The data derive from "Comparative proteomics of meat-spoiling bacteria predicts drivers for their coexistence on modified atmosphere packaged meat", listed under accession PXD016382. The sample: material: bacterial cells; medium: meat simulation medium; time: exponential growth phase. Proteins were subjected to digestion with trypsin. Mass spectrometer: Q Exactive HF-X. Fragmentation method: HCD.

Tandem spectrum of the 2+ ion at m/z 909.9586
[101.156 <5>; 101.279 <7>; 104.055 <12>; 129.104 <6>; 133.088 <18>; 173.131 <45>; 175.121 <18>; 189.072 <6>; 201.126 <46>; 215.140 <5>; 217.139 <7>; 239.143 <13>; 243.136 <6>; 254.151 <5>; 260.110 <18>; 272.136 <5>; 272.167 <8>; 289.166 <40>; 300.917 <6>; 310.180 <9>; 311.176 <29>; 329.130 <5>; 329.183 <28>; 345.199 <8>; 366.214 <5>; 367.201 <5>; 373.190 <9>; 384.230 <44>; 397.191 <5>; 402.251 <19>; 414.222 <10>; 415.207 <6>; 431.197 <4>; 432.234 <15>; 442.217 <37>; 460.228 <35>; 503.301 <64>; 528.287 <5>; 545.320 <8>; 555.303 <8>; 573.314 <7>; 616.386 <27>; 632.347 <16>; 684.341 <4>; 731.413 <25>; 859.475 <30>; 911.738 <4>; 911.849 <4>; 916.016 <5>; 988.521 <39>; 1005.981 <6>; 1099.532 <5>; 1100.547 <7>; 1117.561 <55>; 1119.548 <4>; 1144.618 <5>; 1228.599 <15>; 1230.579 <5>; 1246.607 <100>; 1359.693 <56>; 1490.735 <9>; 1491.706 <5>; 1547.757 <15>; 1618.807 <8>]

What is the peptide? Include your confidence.
SLAGMIEEEQDITINR
How sure: confident

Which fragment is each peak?
104.055 → imm(M)
173.131 → a2
175.121 → y1
189.072 → int GM
201.126 → b2
215.140 → int IT
243.136 → int IE
254.151 → b3-H2O
260.110 → int AGM
272.136 → y2-NH3
272.167 → b3
289.166 → y2
311.176 → b4-H2O
329.183 → b4
402.251 → y3
432.234 → a5
442.217 → b5-H2O
460.228 → b5
503.301 → y4
545.320 → a6
555.303 → b6-H2O
573.314 → b6
616.386 → y5
684.341 → b7-H2O
731.413 → y6
859.475 → y7
988.521 → y8
1117.561 → y9
1228.599 → y10-H2O
1246.607 → y10
1359.693 → y11
1490.735 → y12
1547.757 → y13
1618.807 → y14